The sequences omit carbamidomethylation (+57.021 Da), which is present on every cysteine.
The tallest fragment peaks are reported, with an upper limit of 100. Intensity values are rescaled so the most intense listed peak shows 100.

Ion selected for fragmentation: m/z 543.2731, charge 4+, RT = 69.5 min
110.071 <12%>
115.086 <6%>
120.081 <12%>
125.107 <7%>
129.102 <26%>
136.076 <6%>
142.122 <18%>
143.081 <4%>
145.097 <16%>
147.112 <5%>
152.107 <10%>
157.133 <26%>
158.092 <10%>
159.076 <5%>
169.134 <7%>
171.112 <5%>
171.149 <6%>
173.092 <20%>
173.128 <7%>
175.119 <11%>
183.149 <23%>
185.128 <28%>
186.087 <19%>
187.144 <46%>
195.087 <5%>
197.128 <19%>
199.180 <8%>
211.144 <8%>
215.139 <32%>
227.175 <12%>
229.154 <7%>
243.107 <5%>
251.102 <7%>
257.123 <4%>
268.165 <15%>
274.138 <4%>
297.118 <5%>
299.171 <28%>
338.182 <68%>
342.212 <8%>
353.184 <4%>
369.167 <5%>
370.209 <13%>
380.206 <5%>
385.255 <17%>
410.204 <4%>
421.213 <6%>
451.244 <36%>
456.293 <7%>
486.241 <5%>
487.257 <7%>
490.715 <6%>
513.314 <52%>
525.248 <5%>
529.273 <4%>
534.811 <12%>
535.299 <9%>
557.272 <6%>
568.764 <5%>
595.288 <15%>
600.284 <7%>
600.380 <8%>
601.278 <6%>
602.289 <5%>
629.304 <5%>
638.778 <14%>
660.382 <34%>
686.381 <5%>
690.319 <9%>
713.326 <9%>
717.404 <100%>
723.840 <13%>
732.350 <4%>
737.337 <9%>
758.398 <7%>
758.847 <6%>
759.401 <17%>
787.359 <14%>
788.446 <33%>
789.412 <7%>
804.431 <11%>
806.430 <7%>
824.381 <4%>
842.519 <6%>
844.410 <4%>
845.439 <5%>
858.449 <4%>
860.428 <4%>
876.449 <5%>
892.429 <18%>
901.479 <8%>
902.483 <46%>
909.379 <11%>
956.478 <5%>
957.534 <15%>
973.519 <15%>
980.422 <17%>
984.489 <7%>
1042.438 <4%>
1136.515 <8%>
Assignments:
110.071 H immonium
120.081 F immonium
136.076 Y immonium
158.092 y1-17
175.119 y1
187.144 a2
197.128 b2-18
215.139 b2
268.165 b3-18
274.138 int. TAT
338.182 y2
369.167 y5(2+)
490.715 y8(2+)
525.248 y15(3+)
568.764 y10(2+)
595.288 y17(3+)
600.284 y4
690.319 y13(2+)
737.337 y5
758.847 y14(2+)
787.359 y15(2+)
892.429 y17(2+)
909.379 y7
980.422 y8
1136.515 y10
Best match: LTATPIGHSGVGVAGDHFDYR
Confidence: confident, 99%
Other possibilities: none
Mods: none
Molecular formula: C96H144N28O30
Precursor error: +1.4 ppm
Matched intensity: 28%
Order not fixed by the main ion series: L1-T2, A3-T4, P5-I6, S9-V11, G12-V13, G15-D16, F18-D19
Probable co-eluting peptide: LANAGFGAPLR (2+, m/z 543.81): b2 185.128, b3 299.171, b4 370.209, y3 385.255, y4 456.293, y5 513.314, y6 660.382, y7 717.404, y8 788.446, y9 902.483, y10 973.519

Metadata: The peptides result from digestion with trypsin. Instrument = Orbitrap Exploris 480; fragmentation = HCD.